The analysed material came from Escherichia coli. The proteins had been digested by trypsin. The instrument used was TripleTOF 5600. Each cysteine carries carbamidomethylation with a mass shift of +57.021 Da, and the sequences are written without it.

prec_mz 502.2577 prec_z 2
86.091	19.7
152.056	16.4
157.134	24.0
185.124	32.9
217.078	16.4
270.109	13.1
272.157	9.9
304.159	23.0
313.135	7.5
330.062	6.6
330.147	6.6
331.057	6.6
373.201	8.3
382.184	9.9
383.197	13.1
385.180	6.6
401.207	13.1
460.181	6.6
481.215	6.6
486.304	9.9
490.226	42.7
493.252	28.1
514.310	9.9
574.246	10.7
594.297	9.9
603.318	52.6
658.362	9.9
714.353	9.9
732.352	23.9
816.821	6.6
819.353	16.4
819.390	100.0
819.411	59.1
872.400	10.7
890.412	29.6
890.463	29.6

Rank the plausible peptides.
IASELGEER 0.99

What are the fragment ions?
157.13 -> a2, 272.16 -> b3, 304.16 -> y2, 383.20 -> b4-H2O, 401.21 -> b4, 490.23 -> y4, 493.25 -> precursor-H2O(2+), 603.32 -> y5, 714.35 -> y6-H2O, 732.35 -> y6, 819.39 -> y7, 872.40 -> y8-H2O, 890.41 -> y8

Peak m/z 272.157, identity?
The peak at m/z 272.157 belongs to b3, i.e. the first 3 residues (IAS), charge 1+.

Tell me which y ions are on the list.
y2, y4, y5, y6, y7 and y8.